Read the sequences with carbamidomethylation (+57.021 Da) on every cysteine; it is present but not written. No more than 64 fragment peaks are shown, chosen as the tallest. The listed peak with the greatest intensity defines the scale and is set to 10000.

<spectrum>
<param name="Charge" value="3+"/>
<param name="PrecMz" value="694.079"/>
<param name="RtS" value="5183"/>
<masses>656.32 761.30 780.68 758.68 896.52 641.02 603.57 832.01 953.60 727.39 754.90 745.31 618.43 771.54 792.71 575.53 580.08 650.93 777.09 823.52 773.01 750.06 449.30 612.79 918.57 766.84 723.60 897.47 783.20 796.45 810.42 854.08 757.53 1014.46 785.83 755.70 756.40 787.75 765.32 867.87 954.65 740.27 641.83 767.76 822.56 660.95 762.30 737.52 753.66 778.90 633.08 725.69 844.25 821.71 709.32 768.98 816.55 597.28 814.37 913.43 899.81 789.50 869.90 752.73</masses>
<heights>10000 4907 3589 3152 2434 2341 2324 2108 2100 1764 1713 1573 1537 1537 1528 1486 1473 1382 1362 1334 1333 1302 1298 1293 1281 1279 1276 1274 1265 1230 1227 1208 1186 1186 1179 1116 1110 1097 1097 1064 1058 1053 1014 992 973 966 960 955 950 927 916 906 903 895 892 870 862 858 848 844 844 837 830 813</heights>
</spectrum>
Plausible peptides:
1) DTLARAVSVTLGPKGRNVLI | 0.90
Modifications: none; Monoisotopic mass: 2079.2164 Da; Matched intensity: 15%; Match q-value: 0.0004; Measured neutral mass: 2079.215 Da
Fragment matches: y8 896.52, y9 953.60, b7 727.39, b18++ 918.57, y8 isotope 897.47, b8-H2O 796.45, b10 1014.46, y9 isotope 954.65, b8 814.37, b9 913.43

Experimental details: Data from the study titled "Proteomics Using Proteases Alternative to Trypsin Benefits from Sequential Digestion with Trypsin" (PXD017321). The biological material was derived from Schizosaccharomyces pombe OY26. Recorded for this sample: strain: oy26; material: whole cell lysate; extract: in-gel digest with AspN. Digestion enzyme: Asp-N. Instrument: LTQ Orbitrap Elite, CID. Low-resolution MS/MS; allow 0.5 m/z on fragment masses.